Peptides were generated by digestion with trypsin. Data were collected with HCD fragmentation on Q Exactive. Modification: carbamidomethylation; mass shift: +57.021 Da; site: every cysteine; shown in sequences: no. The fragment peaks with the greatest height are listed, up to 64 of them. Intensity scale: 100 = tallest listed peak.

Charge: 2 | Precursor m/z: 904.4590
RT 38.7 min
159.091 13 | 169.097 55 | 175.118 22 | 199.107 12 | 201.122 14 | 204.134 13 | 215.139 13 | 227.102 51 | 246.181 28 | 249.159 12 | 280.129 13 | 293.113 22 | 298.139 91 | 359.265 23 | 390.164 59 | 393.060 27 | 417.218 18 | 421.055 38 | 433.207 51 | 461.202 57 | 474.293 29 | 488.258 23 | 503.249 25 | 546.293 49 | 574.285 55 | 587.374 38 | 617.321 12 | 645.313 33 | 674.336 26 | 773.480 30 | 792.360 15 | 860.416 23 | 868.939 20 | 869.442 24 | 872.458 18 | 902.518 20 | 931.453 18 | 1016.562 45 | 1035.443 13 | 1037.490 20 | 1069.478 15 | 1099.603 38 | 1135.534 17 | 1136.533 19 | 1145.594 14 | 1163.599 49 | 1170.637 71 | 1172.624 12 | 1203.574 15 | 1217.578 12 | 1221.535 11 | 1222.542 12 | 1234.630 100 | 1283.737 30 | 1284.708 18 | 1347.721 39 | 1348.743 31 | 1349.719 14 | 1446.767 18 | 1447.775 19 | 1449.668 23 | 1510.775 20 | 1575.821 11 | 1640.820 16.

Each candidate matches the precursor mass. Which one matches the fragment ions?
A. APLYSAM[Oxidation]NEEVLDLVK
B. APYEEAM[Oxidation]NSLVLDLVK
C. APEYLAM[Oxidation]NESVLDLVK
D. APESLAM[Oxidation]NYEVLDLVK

APEYLAM[Oxidation]NESVLDLVK, candidate C. The b and y ion matches total 8 for A, 10 for B, 20 for C and 10 for D.

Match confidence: 99%
Fragment ions:
169.10  b2
199.11  internal-PE-CO
227.10  internal-PE
246.18  y2
280.13  b3-H2O
293.11  internal-EY
298.14  b3
359.27  y3
390.16  internal-PEY
433.21  a4
461.20  b4
474.29  y4
503.25  internal-PEYL
546.29  a5
574.29  b5
587.37  y5
773.48  y7
792.36  b7
868.94  y15²⁺
869.44  y15²⁺ isotope
872.46  precursor-CH4SO²⁺
902.52  y8
1016.56  y9
1035.44  b9
1099.60  y10-CH4SO
1145.59  y10-H2O
1163.60  y10
1170.64  y11-CH4SO
1221.54  b11
1222.54  b11 isotope
1234.63  y11
1347.72  y12
1449.67  b13
1510.78  y13
1575.82  y14-CH4SO